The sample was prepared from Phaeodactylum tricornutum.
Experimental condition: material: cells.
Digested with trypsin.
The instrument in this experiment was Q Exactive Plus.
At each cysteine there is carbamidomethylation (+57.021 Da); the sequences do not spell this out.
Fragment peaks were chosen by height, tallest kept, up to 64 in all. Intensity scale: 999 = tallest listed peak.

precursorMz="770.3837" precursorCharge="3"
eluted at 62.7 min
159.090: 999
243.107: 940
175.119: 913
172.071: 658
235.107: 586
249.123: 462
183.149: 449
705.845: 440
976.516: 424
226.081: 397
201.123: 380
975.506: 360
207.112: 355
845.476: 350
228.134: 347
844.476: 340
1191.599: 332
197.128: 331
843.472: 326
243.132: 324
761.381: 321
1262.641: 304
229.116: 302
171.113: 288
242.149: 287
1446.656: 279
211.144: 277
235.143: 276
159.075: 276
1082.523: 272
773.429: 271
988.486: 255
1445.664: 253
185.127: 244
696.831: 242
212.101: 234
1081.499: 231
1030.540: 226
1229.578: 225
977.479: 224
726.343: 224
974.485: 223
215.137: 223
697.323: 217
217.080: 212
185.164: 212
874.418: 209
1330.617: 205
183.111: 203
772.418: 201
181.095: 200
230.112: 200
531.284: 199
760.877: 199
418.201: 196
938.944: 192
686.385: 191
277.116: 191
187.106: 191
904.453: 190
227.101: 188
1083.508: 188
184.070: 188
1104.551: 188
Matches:
#1 AYVVEFPDREAQPWFAVER	strong, 90%
Formula: C108H153N27O30 | Calculated monoisotopic mass: 2308.1277 Da | Precursor mass error: +0.7 ppm | Share of listed intensity explained: 19% | Cleavages seen: 6 of 18 | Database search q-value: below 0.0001 | Stretches of unproven order: A1-Y2, F6-Q12, P13-E18
Assignments: 175.12 y1, 904.45 y7, 874.42 y14++, 938.94 y15++, 988.49 y16++, 235.11 b2, 207.11 a2, 159.09 imm. W